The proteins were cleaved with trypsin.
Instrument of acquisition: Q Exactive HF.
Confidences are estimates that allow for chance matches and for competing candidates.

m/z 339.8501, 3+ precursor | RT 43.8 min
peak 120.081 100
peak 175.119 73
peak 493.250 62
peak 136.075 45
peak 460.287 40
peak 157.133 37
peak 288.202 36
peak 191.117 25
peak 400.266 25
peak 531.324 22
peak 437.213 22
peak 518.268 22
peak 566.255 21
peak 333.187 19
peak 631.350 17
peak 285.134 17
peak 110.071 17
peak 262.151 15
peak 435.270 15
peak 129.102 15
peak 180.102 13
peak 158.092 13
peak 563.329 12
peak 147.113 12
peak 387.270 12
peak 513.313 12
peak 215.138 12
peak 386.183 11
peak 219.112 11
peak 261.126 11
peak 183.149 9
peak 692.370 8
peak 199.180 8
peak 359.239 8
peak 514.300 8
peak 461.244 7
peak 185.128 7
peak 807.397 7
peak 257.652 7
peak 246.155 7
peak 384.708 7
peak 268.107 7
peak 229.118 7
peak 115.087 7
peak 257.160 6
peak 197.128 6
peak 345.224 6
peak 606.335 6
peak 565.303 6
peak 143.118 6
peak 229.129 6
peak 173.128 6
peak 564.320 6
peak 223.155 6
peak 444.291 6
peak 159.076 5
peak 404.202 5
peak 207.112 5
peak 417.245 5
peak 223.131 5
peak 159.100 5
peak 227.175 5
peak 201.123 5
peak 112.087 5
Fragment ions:
175.12	y1 +R
400.27	y3 +PK
563.33	y4 +Y
692.37	y5 +E
807.40	y6 +D
404.20	y6^2
158.09	y1-NH3
183.15	a2
112.09	R-NH3 immonium
136.08	Y immonium
Candidate: PLDEYPKR, probability 90%
Mods: none
Monoisotopic mass: 1016.5291 Da
Explained intensity: 21%
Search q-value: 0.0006
Precursor neutral mass: 1016.528 Da
Peptide ends: one end was not made by the enzyme
Order not fixed by the main ion series: P1-L2, P6-K7